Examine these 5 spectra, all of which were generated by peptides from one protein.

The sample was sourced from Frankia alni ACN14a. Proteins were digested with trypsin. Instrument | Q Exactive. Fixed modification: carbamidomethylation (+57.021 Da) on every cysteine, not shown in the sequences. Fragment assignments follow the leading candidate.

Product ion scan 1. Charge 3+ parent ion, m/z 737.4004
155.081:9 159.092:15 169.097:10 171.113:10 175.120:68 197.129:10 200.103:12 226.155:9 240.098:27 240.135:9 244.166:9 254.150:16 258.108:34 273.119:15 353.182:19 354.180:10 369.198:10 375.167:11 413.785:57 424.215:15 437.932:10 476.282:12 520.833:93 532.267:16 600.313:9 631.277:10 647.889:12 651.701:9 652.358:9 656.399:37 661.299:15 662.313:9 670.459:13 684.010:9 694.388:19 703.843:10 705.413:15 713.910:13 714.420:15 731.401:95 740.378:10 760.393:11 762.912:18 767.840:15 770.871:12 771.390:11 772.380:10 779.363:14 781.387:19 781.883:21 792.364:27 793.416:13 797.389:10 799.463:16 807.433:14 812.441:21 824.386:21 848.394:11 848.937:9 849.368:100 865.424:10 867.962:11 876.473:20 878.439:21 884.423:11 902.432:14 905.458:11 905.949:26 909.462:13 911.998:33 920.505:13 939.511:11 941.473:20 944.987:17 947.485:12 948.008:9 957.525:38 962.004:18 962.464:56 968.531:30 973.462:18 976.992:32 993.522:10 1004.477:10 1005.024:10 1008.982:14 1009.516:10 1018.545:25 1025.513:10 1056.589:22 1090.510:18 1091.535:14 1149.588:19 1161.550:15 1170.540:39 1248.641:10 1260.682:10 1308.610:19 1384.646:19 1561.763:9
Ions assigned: 175.120 y1 | 240.098 b2-H2O | 258.108 b2 | 353.182 b3-H2O | 413.785 y7^2+ | 520.833 y9^2+ | 647.889 y11-NH3^2+ | 651.701 y17^3+ | 656.399 y11^2+ | 670.459 y6 | 694.388 y18^3+ | 713.910 y12^2+ | 731.401 precursor-H2O^3+ | 762.912 y13-NH3^2+ | 770.871 b13^2+ | 812.441 y14-NH3^2+ | 876.473 y15-NH3^2+ | 905.458 b16^2+ | 911.998 y16-NH3^2+ | 920.505 y16^2+ | 962.004 b17^2+ | 968.531 y17-NH3^2+ | 1018.545 b18^2+ | 1170.540 b10 | 1384.646 b12
ID: EQLAQVDDRDVDRVVAIIR (prob. 0.99)

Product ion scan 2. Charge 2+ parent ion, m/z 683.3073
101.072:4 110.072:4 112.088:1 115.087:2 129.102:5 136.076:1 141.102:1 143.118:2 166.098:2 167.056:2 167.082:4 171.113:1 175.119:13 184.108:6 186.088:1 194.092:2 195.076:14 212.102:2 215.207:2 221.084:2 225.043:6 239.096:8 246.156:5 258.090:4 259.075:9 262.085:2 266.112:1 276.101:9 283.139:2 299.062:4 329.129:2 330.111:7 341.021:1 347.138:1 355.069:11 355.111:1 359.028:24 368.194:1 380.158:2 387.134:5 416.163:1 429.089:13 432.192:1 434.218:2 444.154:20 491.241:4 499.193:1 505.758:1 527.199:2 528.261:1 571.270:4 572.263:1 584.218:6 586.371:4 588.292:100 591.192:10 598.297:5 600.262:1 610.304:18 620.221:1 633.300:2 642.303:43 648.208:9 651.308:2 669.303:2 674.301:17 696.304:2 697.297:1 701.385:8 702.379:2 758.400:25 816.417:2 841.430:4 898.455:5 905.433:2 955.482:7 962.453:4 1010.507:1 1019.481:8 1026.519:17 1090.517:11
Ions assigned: 101.072 a1 | 112.088 imm. R-NH3 | 143.118 int. GL-CO | 171.113 int. GL | 175.119 y1 | 186.088 int. AGG | 212.102 b2-CH4SO | 246.156 y2 | 258.090 b2-H2O | 259.075 b2-NH3 | 262.085 int. GGM[Oxidation] | 276.101 b2 | 283.139 b3-CH4SO | 329.129 b3-H2O | 330.111 b3-NH3 | 347.138 b3 | 387.134 b4-NH3 | 434.218 y4 | 444.154 b5-NH3 | 491.241 y5 | 571.270 y6-NH3 | 588.292 y6 | 591.192 b6-NH3 | 648.208 b7-NH3 | 651.308 precursor-CH4SO^2+ | 674.301 precursor-H2O^2+ | 758.400 y8 | 841.430 y9-CH4SO | 898.455 y10-CH4SO | 905.433 y9 | 955.482 y11-CH4SO | 962.453 y10 | 1019.481 y11 | 1026.519 y12-CH4SO | 1090.517 y12
ID: QM[Oxidation]AGGM[Oxidation]GLPGGMAR (prob. 0.99)

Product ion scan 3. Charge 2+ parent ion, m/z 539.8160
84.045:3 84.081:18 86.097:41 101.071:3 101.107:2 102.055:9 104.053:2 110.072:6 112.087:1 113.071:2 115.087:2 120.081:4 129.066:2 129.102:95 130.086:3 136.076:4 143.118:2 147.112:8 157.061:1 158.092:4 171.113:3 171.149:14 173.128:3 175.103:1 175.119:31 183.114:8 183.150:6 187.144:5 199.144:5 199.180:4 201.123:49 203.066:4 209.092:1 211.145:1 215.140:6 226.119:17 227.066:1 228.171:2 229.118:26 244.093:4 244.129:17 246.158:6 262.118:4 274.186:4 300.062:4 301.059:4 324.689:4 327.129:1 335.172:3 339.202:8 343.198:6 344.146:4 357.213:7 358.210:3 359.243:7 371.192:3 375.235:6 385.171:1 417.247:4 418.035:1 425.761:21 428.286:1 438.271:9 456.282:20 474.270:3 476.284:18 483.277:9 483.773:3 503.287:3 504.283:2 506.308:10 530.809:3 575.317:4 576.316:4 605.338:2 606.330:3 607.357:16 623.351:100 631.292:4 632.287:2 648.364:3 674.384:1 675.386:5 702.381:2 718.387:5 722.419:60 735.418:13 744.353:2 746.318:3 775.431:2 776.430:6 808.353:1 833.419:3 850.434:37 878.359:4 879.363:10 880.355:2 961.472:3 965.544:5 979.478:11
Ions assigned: 84.081 imm. K-NH3 | 86.097 imm. L/I | 101.107 imm. K | 112.087 imm. R-NH3 | 120.081 imm. F | 158.092 y1-NH3 | 175.119 y1 | 201.123 a2 | 228.171 int. KV | 229.118 b2 | 244.129 int. DK | 339.202 b3-H2O | 343.198 int. DKV | 357.213 b3 | 358.210 y3-NH3 | 375.235 y3 | 417.247 y7-NH3^2+ | 425.761 y7^2+ | 428.286 a4 | 438.271 b4-H2O | 456.282 b4 | 474.270 y8-H2O^2+ | 476.284 y4 | 483.277 y8^2+ | 530.809 precursor-H2O^2+ | 605.338 y5-H2O | 606.330 y5-NH3 | 623.351 y5 | 722.419 y6 | 965.544 y8
ID: LDKVFTSLR (prob. 0.99)

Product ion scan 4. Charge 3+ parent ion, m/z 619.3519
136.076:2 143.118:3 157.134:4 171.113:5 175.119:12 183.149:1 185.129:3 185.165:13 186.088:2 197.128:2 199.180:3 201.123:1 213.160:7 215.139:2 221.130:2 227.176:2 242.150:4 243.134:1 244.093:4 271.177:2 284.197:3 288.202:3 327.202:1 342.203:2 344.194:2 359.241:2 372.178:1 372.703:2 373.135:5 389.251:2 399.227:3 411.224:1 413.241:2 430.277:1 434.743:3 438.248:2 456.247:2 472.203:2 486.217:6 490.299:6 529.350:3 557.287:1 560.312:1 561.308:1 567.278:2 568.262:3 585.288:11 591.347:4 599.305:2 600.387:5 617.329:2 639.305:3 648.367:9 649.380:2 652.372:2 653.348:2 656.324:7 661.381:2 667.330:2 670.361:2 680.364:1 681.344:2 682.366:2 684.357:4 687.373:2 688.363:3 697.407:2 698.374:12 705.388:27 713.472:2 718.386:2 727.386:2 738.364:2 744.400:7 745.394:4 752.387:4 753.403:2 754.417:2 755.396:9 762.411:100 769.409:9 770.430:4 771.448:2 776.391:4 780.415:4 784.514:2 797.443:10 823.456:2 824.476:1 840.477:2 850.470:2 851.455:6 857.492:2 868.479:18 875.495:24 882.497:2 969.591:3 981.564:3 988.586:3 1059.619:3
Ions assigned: 143.118 int. VA-CO | 157.134 int. AI-CO | 171.113 int. VA | 175.119 y1 | 185.129 int. AI | 185.165 a2 | 197.128 int. TL-H2O | 199.180 int. IL-CO | 213.160 b2 | 215.139 int. TL | 227.176 int. IL | 243.134 int. EL | 244.093 int. NE | 271.177 y2-NH3 | 284.197 int. LVA | 288.202 y2 | 327.202 b3 | 342.203 int. ELV | 344.194 y7-H2O^2+ | 372.178 int. EEL | 372.703 y8-H2O^2+ | 373.135 int. NEE | 389.251 y3 | 413.241 int. ELVA | 438.248 y9^2+ | 456.247 b4 | 472.203 int. VNEE | 486.217 int. NEEL | 490.299 y4 | 567.278 b5-H2O | 568.262 b5-NH3 | 585.288 b5 | 591.347 y5 | 648.367 y6 | 680.364 b6-H2O | 681.344 b6-NH3 | 687.373 y7-H2O | 688.363 y7-NH3 | 698.374 b6 | 705.388 y7 | 744.400 y8-H2O | 762.411 y8 | 780.415 b7-NH3 | 797.443 b7 | 840.477 a8 | 850.470 b8-H2O | 851.455 b8-NH3 | 857.492 y9-H2O | 868.479 b8 | 875.495 y9 | 981.564 b9 | 988.586 y10 | 1059.619 y11
ID: IVNEELVAILGGGTTTLR (prob. 0.99)

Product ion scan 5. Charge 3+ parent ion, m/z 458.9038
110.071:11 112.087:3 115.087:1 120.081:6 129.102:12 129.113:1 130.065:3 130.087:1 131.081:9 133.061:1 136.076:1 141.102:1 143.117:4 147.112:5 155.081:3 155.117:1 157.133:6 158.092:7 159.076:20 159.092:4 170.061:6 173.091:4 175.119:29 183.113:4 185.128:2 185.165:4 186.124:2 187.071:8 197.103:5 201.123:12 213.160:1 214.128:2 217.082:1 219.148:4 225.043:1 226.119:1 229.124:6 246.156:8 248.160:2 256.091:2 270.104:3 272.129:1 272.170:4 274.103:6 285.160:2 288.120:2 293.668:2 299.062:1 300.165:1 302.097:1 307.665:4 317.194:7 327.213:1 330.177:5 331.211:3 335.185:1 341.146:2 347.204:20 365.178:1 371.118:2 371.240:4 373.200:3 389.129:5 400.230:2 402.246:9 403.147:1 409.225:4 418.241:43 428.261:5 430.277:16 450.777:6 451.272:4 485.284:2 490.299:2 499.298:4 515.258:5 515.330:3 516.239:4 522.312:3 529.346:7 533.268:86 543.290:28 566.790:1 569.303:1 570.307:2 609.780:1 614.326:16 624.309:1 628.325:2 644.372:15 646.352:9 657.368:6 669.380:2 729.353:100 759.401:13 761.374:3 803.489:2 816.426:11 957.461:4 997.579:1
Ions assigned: 112.087 imm. R-NH3 | 129.113 imm. R | 155.081 int. AT-H2O | 158.092 y1-NH3 | 159.076 int. DA-CO | 173.091 int. AT | 175.119 y1 | 187.071 int. DA | 197.103 b2-NH3 | 214.128 b2 | 217.082 int. TD | 246.156 y2 | 288.120 int. TDA | 302.097 int. DAD | 307.665 b6^2+ | 327.213 b3 | 330.177 y3-NH3 | 347.204 y3 | 365.178 b7^2+ | 371.240 int. RLT | 400.230 y4-H2O | 403.147 int. TDAD | 418.241 y4 | 428.261 b4 | 515.258 y5-H2O | 516.239 y5-NH3 | 533.268 y5 | 543.290 b5 | 614.326 b6 | 646.352 y6 | 729.353 b7 | 761.374 y7 | 957.461 b9
ID: GRLTDADIDATAR (prob. 0.99)

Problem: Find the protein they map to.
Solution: Signal recognition particle protein (ffh, Q0RDP1).

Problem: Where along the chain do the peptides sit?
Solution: LDKVFTSLR (9-17), GRLTDADIDATAR (20-32), IVNEELVAILGGGTTTLR (77-94), EQLAQVDDRDVDRVVAIIR (363-381), QMAGGMGLPGGMAR (429-442).

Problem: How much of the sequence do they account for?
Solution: 14% coverage, from 73 of 517 residues.